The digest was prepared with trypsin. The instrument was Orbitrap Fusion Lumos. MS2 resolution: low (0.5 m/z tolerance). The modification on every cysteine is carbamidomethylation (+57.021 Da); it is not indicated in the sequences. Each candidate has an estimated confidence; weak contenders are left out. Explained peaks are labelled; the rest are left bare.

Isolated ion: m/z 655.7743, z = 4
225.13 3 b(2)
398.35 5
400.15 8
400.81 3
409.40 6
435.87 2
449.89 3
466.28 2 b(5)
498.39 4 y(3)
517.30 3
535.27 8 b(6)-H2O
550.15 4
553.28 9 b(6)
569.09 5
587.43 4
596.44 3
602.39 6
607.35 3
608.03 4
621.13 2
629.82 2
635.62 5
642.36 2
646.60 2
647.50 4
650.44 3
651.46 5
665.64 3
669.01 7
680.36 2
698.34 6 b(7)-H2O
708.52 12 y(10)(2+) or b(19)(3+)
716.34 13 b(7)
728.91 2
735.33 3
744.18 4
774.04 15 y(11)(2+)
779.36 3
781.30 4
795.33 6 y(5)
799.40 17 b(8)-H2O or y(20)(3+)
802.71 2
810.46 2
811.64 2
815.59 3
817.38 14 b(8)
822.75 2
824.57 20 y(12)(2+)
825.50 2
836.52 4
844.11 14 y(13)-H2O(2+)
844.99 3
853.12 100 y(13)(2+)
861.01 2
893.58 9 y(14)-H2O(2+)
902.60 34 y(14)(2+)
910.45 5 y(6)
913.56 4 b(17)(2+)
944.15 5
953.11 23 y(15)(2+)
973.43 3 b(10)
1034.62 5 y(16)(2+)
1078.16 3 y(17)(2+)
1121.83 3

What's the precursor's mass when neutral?
The expression (m/z − 1.00728) × 4 evaluates to 2619.068 Da.

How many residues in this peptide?
22 residues.

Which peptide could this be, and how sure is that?
1. HSGPSSYTVGTMSDRFDCHYCR	0.99

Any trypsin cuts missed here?
1 found, after R15.

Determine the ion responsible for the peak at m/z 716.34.
You are looking at b(7) at m/z 716.34, which corresponds to the first 7 residues (HSGPSSY), charge 1+.

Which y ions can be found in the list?
y3, y5, y6, y11, y12, y13, y14, y15, y16 and y17.

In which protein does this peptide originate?
Four and a half LIM domains protein 1 (FHL1, A0A6J0V5X6), residues 6 to 27.